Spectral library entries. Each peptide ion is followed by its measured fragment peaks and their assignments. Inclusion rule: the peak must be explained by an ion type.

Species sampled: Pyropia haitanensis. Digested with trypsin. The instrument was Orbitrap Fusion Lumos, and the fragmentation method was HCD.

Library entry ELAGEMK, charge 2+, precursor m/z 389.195
86.0964[273] "imm. L/I"
101.0711[14] "int AG-CO"
102.0551[117] "a1"
104.0530[75] "imm. M"
129.0661[215] "int AG"
129.1026[253] "y1-H2O"
130.0865[159] "y1-NH3"
147.1133[418] "y1"
157.1340[37] "int LA-CO"
159.0776[37] "int GE-CO"
185.1292[21] "int LA"
187.0720[162] "int GE"
215.1397[649] "a2"
225.1239[114] "b2-H2O"
233.0951[24] "int EM-CO"
243.1316[43] "b2"
258.1097[516] "int AGE"
260.1439[86] "y2-H2O"
261.0903[30] "int EM"
268.1266[18] "y5++"
278.1547[813] "y2"
296.1630[76] "b3-H2O"
318.1143[36] "int GEM"
353.1824[27] "b4-H2O"
407.1956[70] "y3"
446.2128[50] "y4-H2O"
464.2198[800] "y4"
500.2388[13] "b5"
517.2458[44] "y5-H2O"
535.2564[999] "y5"
648.3431[35] "y6"
Certainty: 99%

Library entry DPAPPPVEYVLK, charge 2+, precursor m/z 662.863
129.1011[49] "y1-H2O"
130.0857[47] "y1-NH3"
136.0744[42] "imm. Y"
141.1012[75] "int PA-CO"
147.1114[108] "y1"
167.1163[40] "int PP-CO"
169.0961[93] "int PA"
185.0904[260] "a2"
195.0751[30] "b2-H2O"
195.1119[64] "int PP"
213.0857[498] "b2"
260.1950[60] "y2"
266.1118[318] "b3-H2O"
284.1236[355] "b3"
294.1807[35] "int PPV"
381.1754[78] "b4"
391.2343[43] "int PPPV"
423.2237[59] "int PPVE"
424.2480[149] "y7++"
472.7768[757] "y8++"
489.2352[48] "int PVEY"
520.2778[84] "int PPPVE"
521.3030[884] "y9++"
651.3764[58] "y5"
683.3435[80] "int PPPVEY"
685.3525[164] "int PPVEYV"
701.3837[49] "int PVEYVL"
847.4957[470] "y7"
944.5503[930] "y8"
1041.6003[999] "y9"
1112.6344[132] "y10"
Certainty: 99%

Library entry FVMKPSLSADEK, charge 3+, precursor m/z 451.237
120.0798[999] "imm. F"
129.1013[872] "y1-H2O"
130.0852[62] "y1-NH3"
147.1117[94] "y1"
219.1485[581] "a2"
247.1429[95] "b2"
258.1451[162] "y2-H2O"
260.1416[141] "int MK"
274.1054[45] "int SAD"
276.1550[181] "y2"
391.1785[83] "y3"
414.7026[38] "y8-H2O++"
423.7200[121] "y8++"
462.2211[113] "y4"
487.7613[77] "y9++"
549.2532[206] "y5"
571.2758[156] "int PSLSAD"
602.8146[35] "y11++"
662.3375[74] "y6"
749.3680[145] "y7"
828.4052[91] "y8-H2O"
829.3856[51] "y8-NH3"
846.4206[875] "y8"
974.5187[66] "y9"
Certainty: 99%